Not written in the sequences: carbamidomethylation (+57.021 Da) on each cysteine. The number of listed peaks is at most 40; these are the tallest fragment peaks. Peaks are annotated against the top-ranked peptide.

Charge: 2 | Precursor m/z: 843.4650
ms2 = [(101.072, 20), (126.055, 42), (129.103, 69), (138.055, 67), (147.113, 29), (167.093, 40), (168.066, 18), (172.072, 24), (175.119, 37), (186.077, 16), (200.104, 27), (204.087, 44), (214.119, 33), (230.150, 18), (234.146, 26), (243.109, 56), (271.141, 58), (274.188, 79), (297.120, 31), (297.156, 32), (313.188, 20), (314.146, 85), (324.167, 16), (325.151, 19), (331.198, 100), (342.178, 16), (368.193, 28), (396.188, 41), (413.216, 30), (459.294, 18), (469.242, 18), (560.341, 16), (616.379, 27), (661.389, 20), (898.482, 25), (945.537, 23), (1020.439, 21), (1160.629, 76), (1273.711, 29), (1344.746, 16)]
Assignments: 101.072 Q immonium; 129.103 y1-H2O; 147.113 y1; 172.072 int. NG; 200.104 int. GAA; 214.119 b2; 230.150 int. TK; 234.146 y2; 243.109 int. NGA; 271.141 b3; 313.188 y3-H2O; 314.146 int. NGAA; 324.167 b4-H2O; 325.151 b4-NH3; 331.198 y3; 342.178 b4; 396.188 b5-NH3; 413.216 b5; 459.294 y4; 560.341 y5; 661.389 y6; 945.537 y9; 1160.629 y11; 1273.711 y12; 1344.746 y13
Peptide call: VNGAAISQGVQTTKPSK - 0.98
Formula: C71H124N22O25
Precursor error: +2.8 ppm
Share of listed intensity explained: 63%
Bonds covered: 12 of 16
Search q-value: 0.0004
Taxon: Equus caballus
Observed mass: 1684.915 Da
Residues whose order the peaks leave open: V1-N2, S7-Q8, G9-Q11

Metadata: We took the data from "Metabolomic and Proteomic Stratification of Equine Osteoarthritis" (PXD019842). The material is from Equus caballus. Sample details: material: synovial fluid; extract: native (no depletion). The digest was prepared with trypsin. Tandem mass spectra were obtained on Q Exactive.